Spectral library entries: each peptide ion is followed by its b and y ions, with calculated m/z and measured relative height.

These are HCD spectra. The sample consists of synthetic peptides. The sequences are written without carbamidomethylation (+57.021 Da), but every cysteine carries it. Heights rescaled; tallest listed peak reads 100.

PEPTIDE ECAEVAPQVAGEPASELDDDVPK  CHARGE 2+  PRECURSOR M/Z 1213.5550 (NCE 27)
147.113 2 y1
244.166 42 y2
290.081 12 b2
343.234 7 y3
361.118 29 b3
458.261 6 y4
490.160 31 b4
573.288 7 y5
589.229 38 b5
660.266 77 b6
688.315 8 y6
757.319 2 b7
801.399 7 y7
883.926 60 y17^2
885.377 10 b8
919.444 24 y18^2
930.441 4 y8
968.979 2 y19^2
984.445 27 b9
1017.474 9 y9
1033.500 1 y20^2
1055.483 18 b10
1069.018 1 y21^2
1088.511 2 y10
1112.504 3 b11
1185.563 84 y11
1241.547 18 b12
1314.606 7 y12
1371.627 47 y13
1409.637 1 b14
1442.665 51 y14
1496.669 2 b15
1541.733 14 y15
1669.792 4 y16
1766.844 100 y17
1837.881 25 y18
1936.950 3 y19

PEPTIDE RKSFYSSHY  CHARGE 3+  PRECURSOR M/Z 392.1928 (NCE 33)
160.074 2 y2^2
182.081 30 y1
186.621 9 b3^2
260.156 12 b4^2
285.203 28 b2
319.140 100 y2
372.235 23 b3
385.203 2 b6^2
406.172 33 y3
428.719 2 b7^2
493.204 91 y4
497.249 5 b8^2
519.304 30 b4
656.267 35 y5
682.367 5 b5
769.399 5 b6
856.431 12 b7

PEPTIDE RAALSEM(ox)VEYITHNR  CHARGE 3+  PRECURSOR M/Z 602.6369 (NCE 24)
213.614 8 y3^2
264.138 15 y4^2
289.162 15 y2
320.680 15 y5^2
388.192 38 b7^2
402.212 38 y6^2
412.267 15 b4
426.221 31 y3
437.726 31 b8^2
466.733 31 y7^2
499.299 15 b5
502.247 38 b9^2
516.267 23 y8^2
527.268 100 y4
583.779 31 b10^2
589.785 15 y9^2
628.341 38 b6
640.353 62 y5
690.845 8 b12^2
775.377 69 b7
803.416 100 y6
874.445 31 b8
932.458 46 y7
1003.488 38 b9
1031.527 15 y8
1166.551 23 b10